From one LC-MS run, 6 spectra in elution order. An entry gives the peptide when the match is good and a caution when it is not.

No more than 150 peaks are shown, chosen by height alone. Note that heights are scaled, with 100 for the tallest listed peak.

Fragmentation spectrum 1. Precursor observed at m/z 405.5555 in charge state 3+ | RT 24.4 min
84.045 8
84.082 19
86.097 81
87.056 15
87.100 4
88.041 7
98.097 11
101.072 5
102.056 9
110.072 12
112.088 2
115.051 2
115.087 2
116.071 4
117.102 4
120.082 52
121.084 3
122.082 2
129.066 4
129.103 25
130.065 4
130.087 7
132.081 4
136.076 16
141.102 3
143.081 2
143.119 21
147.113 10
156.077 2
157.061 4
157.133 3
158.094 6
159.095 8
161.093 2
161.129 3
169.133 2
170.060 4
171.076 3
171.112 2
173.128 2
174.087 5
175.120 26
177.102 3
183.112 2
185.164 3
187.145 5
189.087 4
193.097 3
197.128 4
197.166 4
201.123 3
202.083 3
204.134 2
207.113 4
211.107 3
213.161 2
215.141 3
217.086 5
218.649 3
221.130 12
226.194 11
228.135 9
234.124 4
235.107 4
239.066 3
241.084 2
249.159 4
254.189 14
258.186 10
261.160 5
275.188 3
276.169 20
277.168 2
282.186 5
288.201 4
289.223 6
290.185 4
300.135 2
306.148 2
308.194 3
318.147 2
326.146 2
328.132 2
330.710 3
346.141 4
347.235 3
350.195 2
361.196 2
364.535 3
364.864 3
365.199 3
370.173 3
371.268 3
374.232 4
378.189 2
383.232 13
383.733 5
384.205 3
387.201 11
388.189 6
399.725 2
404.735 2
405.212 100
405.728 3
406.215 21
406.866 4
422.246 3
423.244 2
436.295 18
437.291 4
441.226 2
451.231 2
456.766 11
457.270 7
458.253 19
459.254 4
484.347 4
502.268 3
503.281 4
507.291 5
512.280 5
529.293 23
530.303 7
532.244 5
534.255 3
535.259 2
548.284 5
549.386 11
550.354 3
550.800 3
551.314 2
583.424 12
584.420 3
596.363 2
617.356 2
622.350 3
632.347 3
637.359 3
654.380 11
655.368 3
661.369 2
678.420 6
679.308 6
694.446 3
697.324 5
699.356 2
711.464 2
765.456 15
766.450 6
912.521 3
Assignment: NSTFSEIFK[Methyl]K
Estimated confidence: very likely
Formula: C56H87N13O17
Monoisotopic mass: 1213.6343 Da
Backbone bonds with an ion: 9 of 9
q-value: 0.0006
Peak labels: immonium E-H2O at 84.045 | immonium K-NH3 at 84.082 | immonium L/I at 86.097 | a1 at 87.056 | immonium L/I 13C at 87.100 | immonium E at 102.056 | immonium F at 120.082 | immonium F 13C at 121.084 | y1-H2O at 129.103 | y1-NH3 at 130.087 | y1 at 147.113 | a2 at 174.087 | b2 at 202.083 | y3++ at 218.649 | y2 at 289.223 | y5-H2O++ at 330.710 | y6-H2O++ at 374.232 | y6++ at 383.232 | y6++ 13C at 383.733 | y3 at 436.295 | y7++ at 456.766 | y7++ 13C at 457.270 | y8++ at 507.291 | y4 at 549.386 | y9++ at 550.800 | y5 at 678.420 | y6 at 765.456 | y7 at 912.521

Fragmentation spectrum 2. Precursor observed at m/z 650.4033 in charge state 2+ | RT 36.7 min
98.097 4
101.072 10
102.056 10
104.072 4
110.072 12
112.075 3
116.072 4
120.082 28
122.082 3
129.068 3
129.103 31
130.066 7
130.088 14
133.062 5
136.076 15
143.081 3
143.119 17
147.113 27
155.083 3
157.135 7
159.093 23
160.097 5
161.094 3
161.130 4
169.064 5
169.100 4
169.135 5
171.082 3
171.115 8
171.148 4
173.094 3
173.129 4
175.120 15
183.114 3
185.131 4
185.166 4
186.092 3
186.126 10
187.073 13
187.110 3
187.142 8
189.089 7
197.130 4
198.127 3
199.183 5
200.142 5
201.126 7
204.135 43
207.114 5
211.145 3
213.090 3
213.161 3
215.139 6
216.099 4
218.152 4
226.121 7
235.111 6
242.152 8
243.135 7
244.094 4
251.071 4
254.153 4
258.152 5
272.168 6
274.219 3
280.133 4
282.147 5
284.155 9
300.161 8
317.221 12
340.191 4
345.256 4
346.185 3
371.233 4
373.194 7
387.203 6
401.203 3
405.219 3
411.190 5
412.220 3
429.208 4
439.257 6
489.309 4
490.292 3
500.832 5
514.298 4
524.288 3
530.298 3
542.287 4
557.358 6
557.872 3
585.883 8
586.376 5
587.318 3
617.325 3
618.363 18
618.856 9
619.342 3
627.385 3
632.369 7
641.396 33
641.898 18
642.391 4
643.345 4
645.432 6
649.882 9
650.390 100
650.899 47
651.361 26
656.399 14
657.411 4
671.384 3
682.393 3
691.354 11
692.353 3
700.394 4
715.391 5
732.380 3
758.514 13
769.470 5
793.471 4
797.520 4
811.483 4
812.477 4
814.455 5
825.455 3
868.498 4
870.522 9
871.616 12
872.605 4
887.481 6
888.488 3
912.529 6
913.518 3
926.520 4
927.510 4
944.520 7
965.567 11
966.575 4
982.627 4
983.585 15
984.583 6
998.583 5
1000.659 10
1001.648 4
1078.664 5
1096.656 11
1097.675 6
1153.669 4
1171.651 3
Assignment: EGLELLK[Dimethyl]TAIGK
Estimated confidence: very likely
Formula: C59H106N14O18
Monoisotopic mass: 1298.7810 Da
Backbone bonds with an ion: 11 of 11
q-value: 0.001
Peak labels: a1 at 102.056 | y1-H2O at 129.103 | y1-NH3 at 130.088 | y1 at 147.113 | b2-H2O at 169.064 | y2-H2O at 186.126 | b2 at 187.073 | y2-NH3 at 187.110 | y2 at 204.135 | int(AIG) at 242.152 | b3-H2O at 282.147 | b3 at 300.161 | y3 at 317.221 | y4-NH3 at 371.233 | a4 at 401.203 | b4-H2O at 411.190 | b4 at 429.208 | y5 at 489.309 | y9++ at 500.832 | b5 at 542.287 | y10++ at 557.358 | y11++ at 585.883 | p-H2O++ at 641.396 | p-H2O++ 13C at 641.898 | y6 at 645.432 | y7 at 758.514 | b7-H2O at 793.471 | b7 at 811.483 | y8 at 871.616 | b8 at 912.529 | b9-H2O at 965.567 | b9-H2O 13C at 966.575 | y9-H2O at 982.627 | b9 at 983.585 | b9 13C at 984.583 | y9 at 1000.659 | b10-H2O at 1078.664 | b10 at 1096.656 | b11 at 1153.669

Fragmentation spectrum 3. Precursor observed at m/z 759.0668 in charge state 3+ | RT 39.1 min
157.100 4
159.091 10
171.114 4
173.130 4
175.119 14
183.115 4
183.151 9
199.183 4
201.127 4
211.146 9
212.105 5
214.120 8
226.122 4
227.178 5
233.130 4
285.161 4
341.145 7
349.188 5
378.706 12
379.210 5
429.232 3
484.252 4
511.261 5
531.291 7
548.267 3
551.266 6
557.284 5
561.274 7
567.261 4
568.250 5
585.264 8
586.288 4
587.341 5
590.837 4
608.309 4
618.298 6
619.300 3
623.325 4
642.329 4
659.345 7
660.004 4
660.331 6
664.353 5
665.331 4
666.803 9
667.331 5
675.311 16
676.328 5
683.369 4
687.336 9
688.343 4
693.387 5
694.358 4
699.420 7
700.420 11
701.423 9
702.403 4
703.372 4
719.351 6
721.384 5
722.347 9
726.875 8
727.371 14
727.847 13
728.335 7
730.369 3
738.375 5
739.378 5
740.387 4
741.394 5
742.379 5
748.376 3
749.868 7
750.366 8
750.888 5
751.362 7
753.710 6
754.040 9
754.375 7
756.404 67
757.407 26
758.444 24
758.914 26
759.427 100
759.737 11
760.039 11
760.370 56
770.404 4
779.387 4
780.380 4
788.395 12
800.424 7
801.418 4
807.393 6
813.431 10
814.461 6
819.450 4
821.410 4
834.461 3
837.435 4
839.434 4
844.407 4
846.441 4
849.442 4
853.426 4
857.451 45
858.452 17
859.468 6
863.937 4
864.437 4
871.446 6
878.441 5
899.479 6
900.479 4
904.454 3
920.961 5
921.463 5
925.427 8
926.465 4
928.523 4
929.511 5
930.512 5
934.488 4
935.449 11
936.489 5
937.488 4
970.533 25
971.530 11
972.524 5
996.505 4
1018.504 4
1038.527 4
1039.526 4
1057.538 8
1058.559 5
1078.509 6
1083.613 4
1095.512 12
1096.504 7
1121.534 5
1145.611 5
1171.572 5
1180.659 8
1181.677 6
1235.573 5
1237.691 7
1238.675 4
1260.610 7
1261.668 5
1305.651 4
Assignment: VNAGDQPGADLGPLITPQAK[Formyl]ER
Estimated confidence: very likely
Formula: C97H159N29O34
Monoisotopic mass: 2274.1604 Da
Backbone bonds with an ion: 12 of 21
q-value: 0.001
Peak labels: y1 at 175.119 | b2 at 214.120 | int(PGA) at 226.122 | b3 at 285.161 | int(DQP) at 341.145 | y6++ at 378.706 | y6++ 13C at 379.210 | y7++ at 429.232 | y4 at 531.291 | b6-H2O at 567.261 | b6 at 585.264 | y10++ at 590.837 | y5-NH3 at 642.329 | y5 at 659.345 | y6-NH3 at 739.378 | y6-NH3 13C at 740.387 | y6 at 756.404 | y6 13C at 757.407 | y16-NH3++ at 837.435 | y7-H2O at 839.434 | y7 at 857.451 | y7 13C at 858.452 | y8 at 970.533 | y8 13C at 971.530 | y9 at 1083.613 | b12 at 1095.512 | y10 at 1180.659 | y11 at 1237.691 | b14 at 1305.651

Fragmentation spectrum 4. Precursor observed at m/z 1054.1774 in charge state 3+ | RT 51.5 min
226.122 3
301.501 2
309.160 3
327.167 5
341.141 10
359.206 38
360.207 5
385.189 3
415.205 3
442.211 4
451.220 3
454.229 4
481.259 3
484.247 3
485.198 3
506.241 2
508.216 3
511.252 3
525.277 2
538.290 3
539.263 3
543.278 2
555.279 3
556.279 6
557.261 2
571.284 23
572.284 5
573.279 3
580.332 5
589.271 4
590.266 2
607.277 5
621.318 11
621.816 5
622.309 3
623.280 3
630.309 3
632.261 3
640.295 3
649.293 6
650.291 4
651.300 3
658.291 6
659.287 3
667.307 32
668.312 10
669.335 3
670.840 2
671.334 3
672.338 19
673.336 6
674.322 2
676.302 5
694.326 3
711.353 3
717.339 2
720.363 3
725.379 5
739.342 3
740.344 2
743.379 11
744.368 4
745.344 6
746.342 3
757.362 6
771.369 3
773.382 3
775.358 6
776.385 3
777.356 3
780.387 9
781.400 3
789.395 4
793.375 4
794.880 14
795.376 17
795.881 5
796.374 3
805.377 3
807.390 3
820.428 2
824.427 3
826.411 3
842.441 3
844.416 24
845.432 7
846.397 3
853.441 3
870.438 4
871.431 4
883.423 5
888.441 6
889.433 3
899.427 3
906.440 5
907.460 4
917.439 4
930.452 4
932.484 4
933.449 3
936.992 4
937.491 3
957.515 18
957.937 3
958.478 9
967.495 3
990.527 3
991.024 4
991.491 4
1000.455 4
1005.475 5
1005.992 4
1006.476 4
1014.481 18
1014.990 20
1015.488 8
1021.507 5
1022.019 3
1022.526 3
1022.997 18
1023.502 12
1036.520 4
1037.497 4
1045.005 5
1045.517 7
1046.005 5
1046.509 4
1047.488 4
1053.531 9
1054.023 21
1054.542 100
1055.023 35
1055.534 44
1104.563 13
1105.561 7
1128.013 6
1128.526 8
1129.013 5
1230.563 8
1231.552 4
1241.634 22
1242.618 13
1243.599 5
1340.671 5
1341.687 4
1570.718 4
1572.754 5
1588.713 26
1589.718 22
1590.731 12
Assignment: TTASM[Oxidation]VSVLPQDPTQPC[Trioxidation]VHFLTATPDPSR
Estimated confidence: very likely
Formula: C134H214N36O48S2
Monoisotopic mass: 3159.4853 Da
Backbone bonds with an ion: 15 of 28
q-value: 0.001
Peak labels: int(PTQ) at 327.167 | y3 at 359.206 | y3 13C at 360.207 | int(LPQD) at 454.229 | b5 at 508.216 | b6-CH4SO at 543.278 | y5 at 571.284 | y5 13C at 572.284 | b6-H2O at 589.271 | b6 at 607.277 | y11++ at 621.318 | y11++ 13C at 621.816 | b7-CH4SO at 630.309 | int(PQDPTQ) at 667.307 | int(PQDPTQ) 13C at 668.312 | y12++ at 670.840 | y6 at 672.338 | y6 13C at 673.336 | b7-H2O at 676.302 | y7 at 743.379 | b8-H2O at 775.358 | b8 at 793.375 | y14++ at 794.880 | y14++ 13C at 795.376 | y14++ 13C2 at 795.881 | y8-H2O at 826.411 | y8 at 844.416 | b9-H2O at 888.441 | y9 at 957.515 | y17++ at 957.937 | y10 at 1104.563 | y10 13C at 1105.561 | y20++ at 1128.013 | y11 at 1241.634 | y12 at 1340.671 | y14-H2O at 1570.718 | b15 at 1572.754 | y14 at 1588.713 | y14 13C at 1589.718 | y14 13C2 at 1590.731

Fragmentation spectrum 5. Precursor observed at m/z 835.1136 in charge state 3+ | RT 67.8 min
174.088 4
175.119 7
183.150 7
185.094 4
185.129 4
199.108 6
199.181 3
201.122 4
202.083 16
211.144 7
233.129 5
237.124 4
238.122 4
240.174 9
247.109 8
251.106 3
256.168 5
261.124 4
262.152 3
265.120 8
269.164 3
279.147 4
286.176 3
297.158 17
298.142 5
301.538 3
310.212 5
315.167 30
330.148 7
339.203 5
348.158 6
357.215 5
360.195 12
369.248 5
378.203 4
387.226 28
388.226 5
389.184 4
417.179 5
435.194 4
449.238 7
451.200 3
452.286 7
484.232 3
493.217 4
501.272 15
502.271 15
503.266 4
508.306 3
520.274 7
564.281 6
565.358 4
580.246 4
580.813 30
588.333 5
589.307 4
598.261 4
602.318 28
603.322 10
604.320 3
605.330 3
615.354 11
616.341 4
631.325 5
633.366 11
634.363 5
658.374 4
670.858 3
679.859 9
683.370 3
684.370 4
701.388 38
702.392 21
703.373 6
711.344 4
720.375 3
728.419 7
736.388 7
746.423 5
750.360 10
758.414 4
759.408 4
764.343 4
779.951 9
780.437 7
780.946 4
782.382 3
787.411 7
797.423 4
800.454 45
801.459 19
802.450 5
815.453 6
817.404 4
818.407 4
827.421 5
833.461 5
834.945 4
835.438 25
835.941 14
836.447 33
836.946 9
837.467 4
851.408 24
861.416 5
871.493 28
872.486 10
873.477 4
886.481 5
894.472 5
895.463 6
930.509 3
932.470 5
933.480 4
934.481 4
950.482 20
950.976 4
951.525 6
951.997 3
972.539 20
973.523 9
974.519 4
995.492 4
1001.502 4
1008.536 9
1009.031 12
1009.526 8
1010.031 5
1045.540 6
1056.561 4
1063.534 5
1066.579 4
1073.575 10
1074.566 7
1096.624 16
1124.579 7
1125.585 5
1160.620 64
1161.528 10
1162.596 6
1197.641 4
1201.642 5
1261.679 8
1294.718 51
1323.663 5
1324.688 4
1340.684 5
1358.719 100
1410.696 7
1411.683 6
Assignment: YTIAALLSPYSYSTTAVVTNPK[Methyl]E
Estimated confidence: likely
Other contenders: YTIAALLSPYSYSTTAVVTNPKE[Methyl] (long shot)
The fragments leave the site open.
Peak labels, assuming the first: a2 at 237.124 | b2-H2O at 247.109 | int(IAA) at 256.168 | b2 at 265.120 | int(TIA) at 286.176 | int(VTN-H2O) at 297.158 | int(VTN) at 315.167 | int(SPY-H2O) at 330.148 | int(SPY) at 348.158 | int(TIAA) at 357.215 | b3-H2O at 360.195 | int(IAAL) at 369.248 | b3 at 378.203 | y3 at 387.226 | y3 13C at 388.226 | b4 at 449.238 | y4-NH3 at 484.232 | y4 at 501.272 | b5-H2O at 502.271 | b5 at 520.274 | y11++ at 580.813 | y5 at 602.318 | y5 13C at 603.322 | y5 13C2 at 604.320 | b6-H2O at 615.354 | b6 at 633.366 | y6-H2O at 683.370 | y6-NH3 at 684.370 | y6 at 701.388 | y6 13C at 702.392 | y7 at 800.454 | y7 13C at 801.459 | b8-H2O at 815.453 | y15-NH3++ at 827.421 | b8 at 833.461 | y8 at 871.493 | y9 at 972.539 | y10-NH3 at 1056.561 | y20++ at 1063.534 | y10 at 1073.575 | y11 at 1160.620 | b11-H2O at 1162.596 | y12 at 1323.663 | y13 at 1410.696

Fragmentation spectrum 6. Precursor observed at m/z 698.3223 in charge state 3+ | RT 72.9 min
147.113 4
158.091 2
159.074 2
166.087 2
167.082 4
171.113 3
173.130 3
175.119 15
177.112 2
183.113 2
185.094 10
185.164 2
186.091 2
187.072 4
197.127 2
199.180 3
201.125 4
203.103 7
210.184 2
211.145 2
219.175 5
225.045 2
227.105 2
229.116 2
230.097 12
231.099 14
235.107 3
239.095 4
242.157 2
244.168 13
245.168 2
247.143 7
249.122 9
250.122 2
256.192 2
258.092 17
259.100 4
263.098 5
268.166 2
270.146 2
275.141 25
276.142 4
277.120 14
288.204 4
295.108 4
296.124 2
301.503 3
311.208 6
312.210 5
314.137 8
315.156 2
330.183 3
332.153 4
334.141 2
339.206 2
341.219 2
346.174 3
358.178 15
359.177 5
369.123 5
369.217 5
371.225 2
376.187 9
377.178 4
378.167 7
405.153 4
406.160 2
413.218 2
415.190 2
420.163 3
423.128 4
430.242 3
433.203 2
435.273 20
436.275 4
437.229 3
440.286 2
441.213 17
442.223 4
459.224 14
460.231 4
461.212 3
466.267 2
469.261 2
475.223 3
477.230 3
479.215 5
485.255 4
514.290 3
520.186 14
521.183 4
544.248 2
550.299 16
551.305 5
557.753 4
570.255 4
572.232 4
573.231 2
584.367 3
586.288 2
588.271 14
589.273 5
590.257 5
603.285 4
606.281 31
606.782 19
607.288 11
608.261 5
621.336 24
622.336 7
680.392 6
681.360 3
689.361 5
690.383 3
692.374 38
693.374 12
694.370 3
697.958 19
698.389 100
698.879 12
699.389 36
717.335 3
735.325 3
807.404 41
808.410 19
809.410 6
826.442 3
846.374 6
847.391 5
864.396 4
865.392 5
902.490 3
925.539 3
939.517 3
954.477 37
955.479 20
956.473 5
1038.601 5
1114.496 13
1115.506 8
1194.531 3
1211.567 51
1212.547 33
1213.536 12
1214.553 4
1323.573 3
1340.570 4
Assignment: [Formyl]-FVTTEFEPC[Carbamidomethyl]FDAADFIR
Estimated confidence: very likely
Formula: C96H133N21O30S
Monoisotopic mass: 2091.9248 Da
Backbone bonds with an ion: 14 of 16
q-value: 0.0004
Peak labels: y1-NH3 at 158.091 | int(VT-CO) at 173.130 | y1 at 175.119 | int(VT-H2O) at 183.113 | int(TT-H2O) at 185.094 | int(DA) at 187.072 | int(VT) at 201.125 | int(TT) at 203.103 | int(EP) at 227.105 | int(PC[Carbamidomethyl]-CO) at 230.097 | int(TE) at 231.099 | a2 at 247.143 | int(EF-CO) at 249.122 | int(PC[Carbamidomethyl]) at 258.092 | b2 at 275.141 | b2 13C at 276.142 | int(EF) at 277.120 | y2 at 288.204 | int(FDA) at 334.141 | b3-H2O at 358.178 | b3 at 376.187 | int(TEF) at 378.167 | int(EFE) at 406.160 | y3 at 435.273 | y3 13C at 436.275 | b4-H2O at 459.224 | b4-H2O 13C at 460.231 | b4 at 477.230 | int(TTEF) at 479.215 | int(PC[Carbamidomethyl]FD) at 520.186 | y4 at 550.299 | y4 13C at 551.305 | y9++ at 557.753 | b5-H2O at 588.271 | b5-H2O 13C at 589.273 | b5 at 606.281 | b5 13C at 607.288 | y5 at 621.336 | y5 13C at 622.336 | y6 at 692.374 | y6 13C at 693.374 | b6-H2O at 735.325 | y7 at 807.404 | y7 13C at 808.410 | y7 13C2 at 809.410 | y8 at 954.477 | y8 13C at 955.479 | y9 at 1114.496 | y9 13C at 1115.506 | y10-NH3 at 1194.531 | y10 at 1211.567 | y11-NH3 at 1323.573

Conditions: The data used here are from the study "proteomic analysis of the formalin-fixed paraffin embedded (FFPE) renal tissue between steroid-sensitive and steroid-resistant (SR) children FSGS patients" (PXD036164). Taxon: Homo sapiens. FFPE sections deparaffinized (xylene, ethanol series), lysed/reduced/alkylated at 99°C, trypsin digested, C18 desalted; EASY-nLC 1200 C18 75 min gradient on Q Exactive HF-X, DDA, HCD. Conditions of this sample: material: kidney biopsy, formalin-fixed paraffin-embedded; clinical group: focal segmental glomerulosclerosis (children). Protease used: trypsin. Peptides were fragmented with HCD.